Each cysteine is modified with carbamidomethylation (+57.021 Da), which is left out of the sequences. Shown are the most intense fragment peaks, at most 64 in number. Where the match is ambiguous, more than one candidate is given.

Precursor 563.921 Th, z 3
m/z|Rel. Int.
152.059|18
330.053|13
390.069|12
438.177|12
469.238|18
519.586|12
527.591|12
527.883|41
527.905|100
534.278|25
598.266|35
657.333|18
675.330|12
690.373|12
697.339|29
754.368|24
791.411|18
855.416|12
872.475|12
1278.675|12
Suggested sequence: ETQKSTCTGVEM[+15.9949]FR
Confidence: probable
Formula: C68H112N20O26S2
Calculated monoisotopic mass: 1688.7498 Da
Species: Escherichia coli
Order not fixed by the main ion series: E1-T6, E11-R14
Interpreted peaks: 469.24 is b_4-18; 598.27 is y_4; 657.33 is b_6-18; 675.33 is b_6; 697.34 is y_5; 754.37 is y_6; 791.41 is y_7-64; 855.42 is y_7

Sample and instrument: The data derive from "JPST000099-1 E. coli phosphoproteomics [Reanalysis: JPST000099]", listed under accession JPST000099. Sample: Escherichia coli. Sample details: extract: phosphopeptide enrichment. Enzyme: trypsin. Instrument: TripleTOF 5600.